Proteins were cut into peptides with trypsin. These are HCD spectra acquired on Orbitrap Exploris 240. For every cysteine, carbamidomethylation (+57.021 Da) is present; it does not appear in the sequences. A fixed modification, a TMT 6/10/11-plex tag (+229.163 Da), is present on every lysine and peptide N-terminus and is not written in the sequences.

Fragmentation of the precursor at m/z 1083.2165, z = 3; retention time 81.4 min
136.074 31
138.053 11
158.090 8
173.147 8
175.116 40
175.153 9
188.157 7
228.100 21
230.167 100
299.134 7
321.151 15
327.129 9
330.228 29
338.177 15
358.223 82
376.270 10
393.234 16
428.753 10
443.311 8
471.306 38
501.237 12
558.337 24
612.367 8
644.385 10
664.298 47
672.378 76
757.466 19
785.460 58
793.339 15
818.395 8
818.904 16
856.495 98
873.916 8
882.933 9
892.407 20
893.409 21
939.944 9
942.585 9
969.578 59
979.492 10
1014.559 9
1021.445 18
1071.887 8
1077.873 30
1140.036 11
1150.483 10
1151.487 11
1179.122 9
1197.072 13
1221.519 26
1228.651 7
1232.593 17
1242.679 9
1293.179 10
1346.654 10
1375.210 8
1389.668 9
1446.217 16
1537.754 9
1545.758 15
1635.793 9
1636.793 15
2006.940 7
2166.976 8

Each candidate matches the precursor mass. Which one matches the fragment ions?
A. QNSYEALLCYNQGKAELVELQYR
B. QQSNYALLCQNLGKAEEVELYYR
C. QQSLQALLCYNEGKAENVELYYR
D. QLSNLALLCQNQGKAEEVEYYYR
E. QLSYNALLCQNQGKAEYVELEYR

D; QLSNLALLCQNQGKAEEVEYYYR. In terms of matched b and y ions, the counts are 3 for A, 4 for B, 4 for C, 18 for D and 5 for E.

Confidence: 99%
Identified fragments:
175.116	y1
338.177	y2
501.237	y3
664.298	y4
793.339	y5
892.407	y6
1021.445	y7
1150.483	y8
1221.519	y9
1635.793	y11
818.395	y11++
1140.036	y16++
358.223	b1
471.306	b2
558.337	b3
672.378	b4
785.460	b5
856.495	b6
969.578	b7
1242.679	b9
158.090	y1-NH3
321.151	y2-NH3
873.916	y12-NH3++
330.228	a1
443.311	a2
644.385	a4
757.466	a5
299.134	int YY-CO
327.129	int YY
136.074	immonium Y
230.167	cleaved tag
893.409	y6 M+1
1151.487	y8 M+1
1636.793	y11 M+1